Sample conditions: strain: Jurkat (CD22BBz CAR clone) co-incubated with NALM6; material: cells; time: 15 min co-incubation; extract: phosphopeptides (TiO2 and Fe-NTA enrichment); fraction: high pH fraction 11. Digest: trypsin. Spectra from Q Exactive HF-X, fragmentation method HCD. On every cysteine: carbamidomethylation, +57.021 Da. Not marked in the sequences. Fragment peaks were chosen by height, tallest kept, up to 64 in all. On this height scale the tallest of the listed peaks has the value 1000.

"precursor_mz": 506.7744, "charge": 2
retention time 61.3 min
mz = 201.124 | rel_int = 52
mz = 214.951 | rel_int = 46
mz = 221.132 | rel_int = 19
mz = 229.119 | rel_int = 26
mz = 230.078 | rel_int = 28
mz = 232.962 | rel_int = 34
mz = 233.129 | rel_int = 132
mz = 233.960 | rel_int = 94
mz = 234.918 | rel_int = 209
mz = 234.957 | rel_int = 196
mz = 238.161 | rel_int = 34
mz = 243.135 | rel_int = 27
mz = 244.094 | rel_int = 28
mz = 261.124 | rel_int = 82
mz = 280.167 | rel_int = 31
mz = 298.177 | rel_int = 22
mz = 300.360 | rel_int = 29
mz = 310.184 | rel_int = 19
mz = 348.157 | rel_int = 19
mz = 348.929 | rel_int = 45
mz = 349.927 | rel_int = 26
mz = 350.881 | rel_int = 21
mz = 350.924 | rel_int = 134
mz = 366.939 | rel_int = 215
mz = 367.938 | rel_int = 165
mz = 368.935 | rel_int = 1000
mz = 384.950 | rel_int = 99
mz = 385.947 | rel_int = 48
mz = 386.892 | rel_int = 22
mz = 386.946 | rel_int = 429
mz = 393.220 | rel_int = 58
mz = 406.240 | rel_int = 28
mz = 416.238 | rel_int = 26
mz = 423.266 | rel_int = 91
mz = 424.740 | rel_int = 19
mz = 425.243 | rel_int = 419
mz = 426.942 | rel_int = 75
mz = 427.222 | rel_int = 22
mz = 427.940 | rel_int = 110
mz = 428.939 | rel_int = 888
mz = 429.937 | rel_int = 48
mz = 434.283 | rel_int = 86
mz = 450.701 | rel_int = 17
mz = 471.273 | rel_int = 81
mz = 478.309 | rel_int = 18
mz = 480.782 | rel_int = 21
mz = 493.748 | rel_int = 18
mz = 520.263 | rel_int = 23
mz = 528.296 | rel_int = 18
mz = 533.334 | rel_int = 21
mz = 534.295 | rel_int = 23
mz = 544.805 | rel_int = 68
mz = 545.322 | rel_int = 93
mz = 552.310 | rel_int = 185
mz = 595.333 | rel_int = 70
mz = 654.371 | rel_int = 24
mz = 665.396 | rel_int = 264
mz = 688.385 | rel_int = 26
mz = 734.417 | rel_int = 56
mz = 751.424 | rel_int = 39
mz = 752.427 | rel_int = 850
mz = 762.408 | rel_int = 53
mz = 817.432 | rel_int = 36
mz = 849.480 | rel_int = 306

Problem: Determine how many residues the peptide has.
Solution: Length: 8 residues.

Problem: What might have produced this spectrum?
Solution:
1. YPSLELER[+6.0201] (confidence 0.99)

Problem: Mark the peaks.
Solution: [(310.184, "y2"), (423.266, "y3"), (552.310, "y4"), (665.396, "y5"), (752.427, "y6"), (849.480, "y7"), (425.243, "y7^2"), (261.124, "b2"), (348.157, "b3"), (406.240, "y3-17"), (534.295, "y4-18"), (734.417, "y6-18"), (416.238, "y7-18^2"), (233.129, "a2"), (280.167, "int PSL-18"), (298.177, "int PSL"), (427.222, "int PSLE")]

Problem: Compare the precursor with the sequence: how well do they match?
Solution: The calculated m/z is 506.7739, so the error is +1.0 ppm.